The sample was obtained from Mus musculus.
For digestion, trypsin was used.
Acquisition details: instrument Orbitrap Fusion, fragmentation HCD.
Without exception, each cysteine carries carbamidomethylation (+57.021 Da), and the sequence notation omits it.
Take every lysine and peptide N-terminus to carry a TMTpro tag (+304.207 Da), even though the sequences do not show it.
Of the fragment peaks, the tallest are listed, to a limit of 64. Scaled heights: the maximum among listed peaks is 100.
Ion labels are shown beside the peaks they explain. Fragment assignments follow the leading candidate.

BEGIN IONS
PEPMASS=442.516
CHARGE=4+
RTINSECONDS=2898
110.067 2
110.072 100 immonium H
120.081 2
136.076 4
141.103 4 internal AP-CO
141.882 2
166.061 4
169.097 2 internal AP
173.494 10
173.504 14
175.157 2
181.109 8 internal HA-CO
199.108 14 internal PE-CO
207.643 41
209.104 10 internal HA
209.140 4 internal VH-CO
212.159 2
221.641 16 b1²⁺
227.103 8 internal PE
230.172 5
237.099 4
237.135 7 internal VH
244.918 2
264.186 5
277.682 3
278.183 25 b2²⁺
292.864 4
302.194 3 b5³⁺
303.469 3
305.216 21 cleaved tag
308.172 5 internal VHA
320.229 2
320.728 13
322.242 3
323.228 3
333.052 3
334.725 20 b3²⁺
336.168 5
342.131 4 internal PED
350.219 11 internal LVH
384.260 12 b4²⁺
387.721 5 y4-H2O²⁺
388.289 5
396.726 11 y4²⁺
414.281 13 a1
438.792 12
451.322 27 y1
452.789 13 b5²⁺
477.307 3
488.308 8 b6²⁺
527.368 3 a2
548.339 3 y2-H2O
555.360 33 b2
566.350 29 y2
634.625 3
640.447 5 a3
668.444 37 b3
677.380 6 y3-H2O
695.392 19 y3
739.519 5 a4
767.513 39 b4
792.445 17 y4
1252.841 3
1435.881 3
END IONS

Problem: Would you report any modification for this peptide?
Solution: None to report.

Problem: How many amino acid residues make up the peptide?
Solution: 10 amino acid residues.

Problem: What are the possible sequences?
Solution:
1. HLLVHAPEDK, 99%